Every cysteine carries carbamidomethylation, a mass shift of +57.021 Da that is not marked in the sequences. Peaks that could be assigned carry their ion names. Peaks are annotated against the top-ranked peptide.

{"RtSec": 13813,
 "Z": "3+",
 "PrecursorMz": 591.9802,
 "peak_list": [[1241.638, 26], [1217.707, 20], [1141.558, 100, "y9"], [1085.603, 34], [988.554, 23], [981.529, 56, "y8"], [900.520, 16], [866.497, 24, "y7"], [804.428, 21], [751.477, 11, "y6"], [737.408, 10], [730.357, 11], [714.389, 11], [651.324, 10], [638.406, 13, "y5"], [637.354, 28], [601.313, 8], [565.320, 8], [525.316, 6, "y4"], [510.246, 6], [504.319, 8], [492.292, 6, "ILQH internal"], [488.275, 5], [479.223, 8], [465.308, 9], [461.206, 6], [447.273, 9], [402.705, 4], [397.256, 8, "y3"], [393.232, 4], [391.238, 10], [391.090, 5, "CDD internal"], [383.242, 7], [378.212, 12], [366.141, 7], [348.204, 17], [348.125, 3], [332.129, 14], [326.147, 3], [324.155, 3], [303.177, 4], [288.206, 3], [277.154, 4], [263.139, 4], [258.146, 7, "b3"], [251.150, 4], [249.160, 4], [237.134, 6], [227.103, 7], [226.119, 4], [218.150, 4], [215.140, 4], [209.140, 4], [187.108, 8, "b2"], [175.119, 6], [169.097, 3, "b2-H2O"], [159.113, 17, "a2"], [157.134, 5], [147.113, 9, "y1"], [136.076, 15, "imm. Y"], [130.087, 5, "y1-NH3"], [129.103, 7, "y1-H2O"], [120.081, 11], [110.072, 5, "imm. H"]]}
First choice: SVALYVCDDILQHLK [0.99]
Elemental formula: C79H128N20O24S; Matched intensity: 41%; Bond coverage: 10 of 14; Protein: HEAT repeat-containing protein (BN1205_026320, B6KJ39); Organism: Toxoplasma gondii; Neutral mass: 1772.919 Da; Order not shown by the fragments: S1-V2, L4-V6, H13-L14

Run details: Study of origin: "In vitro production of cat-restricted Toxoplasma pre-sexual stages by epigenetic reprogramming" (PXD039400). Organisms in this study: Homo sapiens and Toxoplasma gondii RH. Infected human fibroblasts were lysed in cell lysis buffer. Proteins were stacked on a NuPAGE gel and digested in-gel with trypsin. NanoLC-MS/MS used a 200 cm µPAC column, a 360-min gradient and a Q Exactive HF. Recorded for this sample: strain: RH AP2XII-1 mAID / AP2XI-2 mAID; material: infected human foreskin fibroblast cells; genotype: AP2XII-1 and AP2XI-2 conditional double knockdown (auxin-inducible degron); treatment: indole-3-acetic acid (AP2 depletion); time: 48 h; medium: DMEM with 10% fetal bovine serum. Peptides were generated by digestion with trypsin. Measurements were performed with Q Exactive HF as the instrument.